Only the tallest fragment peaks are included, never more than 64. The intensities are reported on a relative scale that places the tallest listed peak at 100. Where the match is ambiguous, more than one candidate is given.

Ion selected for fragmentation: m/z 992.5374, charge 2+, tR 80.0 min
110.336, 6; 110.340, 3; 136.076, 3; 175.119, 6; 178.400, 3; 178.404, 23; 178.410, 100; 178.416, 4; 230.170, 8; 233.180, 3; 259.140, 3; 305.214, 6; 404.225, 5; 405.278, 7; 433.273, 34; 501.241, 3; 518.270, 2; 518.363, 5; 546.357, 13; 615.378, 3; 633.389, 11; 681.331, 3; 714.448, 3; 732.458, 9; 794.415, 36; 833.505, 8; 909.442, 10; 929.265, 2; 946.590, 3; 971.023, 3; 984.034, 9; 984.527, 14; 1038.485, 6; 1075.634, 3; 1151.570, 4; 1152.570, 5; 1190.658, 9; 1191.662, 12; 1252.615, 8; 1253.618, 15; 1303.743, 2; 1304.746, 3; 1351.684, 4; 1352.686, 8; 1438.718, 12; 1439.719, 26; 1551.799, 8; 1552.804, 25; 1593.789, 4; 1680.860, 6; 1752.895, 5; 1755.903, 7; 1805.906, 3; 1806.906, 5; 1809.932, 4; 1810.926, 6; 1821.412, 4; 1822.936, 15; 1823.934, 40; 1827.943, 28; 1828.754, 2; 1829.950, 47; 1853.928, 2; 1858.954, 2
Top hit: [TMTpro]-QLSVTLEDLYNGATR (near certain, 99%)
Modifications: a TMTpro tag on the N-terminus
Calculated mass: 1983.0598 Da
Error: +0.2 ppm
Bonds covered: 12 of 14
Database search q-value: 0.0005
Protein: DnaJ homolog subfamily A member 1 (DNAJA1, P31689)
Observed mass: 1983.060 Da
Cleavage: one end was not made by the enzyme
Fragment annotation:
175.12  y1
404.23  y4
518.27  y5
681.33  y6
794.42  y7
909.44  y8
1038.49  y9
1151.57  y10
1252.62  y11
1351.68  y12
1438.72  y13
1551.80  y14
433.27  b1
546.36  b2
633.39  b3
732.46  b4
833.51  b5
946.59  b6
1075.63  b7
1190.66  b8
1303.74  b9
259.14  y2-NH3
501.24  y5-NH3
615.38  b3-H2O
714.45  b4-H2O
405.28  a1
518.36  a2
136.08  Y immonium
305.21  intact tag
1152.57  y10 isotope
1191.66  b8 isotope
1304.75  b9 isotope

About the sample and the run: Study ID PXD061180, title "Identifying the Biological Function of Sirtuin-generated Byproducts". The sample was prepared from Homo sapiens. The digesting enzyme was trypsin. Instrument: Orbitrap Fusion Lumos; fragmentation: HCD.